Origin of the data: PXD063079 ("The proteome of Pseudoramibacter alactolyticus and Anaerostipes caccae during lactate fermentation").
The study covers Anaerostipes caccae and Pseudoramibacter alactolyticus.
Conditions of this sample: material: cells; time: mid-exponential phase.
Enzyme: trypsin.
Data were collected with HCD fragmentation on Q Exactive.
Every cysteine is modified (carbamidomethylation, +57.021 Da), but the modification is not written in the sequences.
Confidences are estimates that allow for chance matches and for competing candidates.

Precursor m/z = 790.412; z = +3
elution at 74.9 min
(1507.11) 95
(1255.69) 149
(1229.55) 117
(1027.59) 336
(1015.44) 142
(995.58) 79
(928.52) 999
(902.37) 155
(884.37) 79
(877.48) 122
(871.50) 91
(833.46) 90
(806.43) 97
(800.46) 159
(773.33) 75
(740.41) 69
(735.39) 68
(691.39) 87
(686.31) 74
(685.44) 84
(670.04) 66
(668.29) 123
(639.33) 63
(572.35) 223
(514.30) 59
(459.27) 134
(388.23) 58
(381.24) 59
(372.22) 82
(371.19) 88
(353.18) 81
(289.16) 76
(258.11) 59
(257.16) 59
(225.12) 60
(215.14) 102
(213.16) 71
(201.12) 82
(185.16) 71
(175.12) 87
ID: EIQEDASELVDLVGADIIVAGGR
ID confidence: very strong
Modifications: none
Chemical formula: C101H169N27O38
Calculated mass: 2368.2122 Da
Backbone bonds with an ion: 16 of 22
Taxon: Pseudoramibacter alactolyticus
Measured neutral mass: 2368.214 Da
Order taken from the database: E1-Q3, E4-A6, V19-A20
What each peak is:
* 175.12 = y(1)+
* 185.16 = int LV-CO
* 213.16 = int LV
* 215.14 = a(2)+
* 225.12 = b(2)-H2O+
* 258.11 = int QE
* 289.16 = y(3)+
* 353.18 = b(3)-H2O+
* 371.19 = b(3)+
* 459.27 = y(5)+
* 514.30 = y(11)++
* 572.35 = y(6)+
* 668.29 = b(6)-H2O+
* 685.44 = y(7)+
* 686.31 = b(6)+
* 773.33 = b(7)+
* 800.46 = y(8)+
* 833.46 = y(17)-H2O++
* 871.50 = y(9)+
* 884.37 = b(8)-H2O+
* 902.37 = b(8)+
* 928.52 = y(10)+
* 1015.44 = b(9)+
* 1027.59 = y(11)+
* 1229.55 = b(11)+
* 1255.69 = y(13)+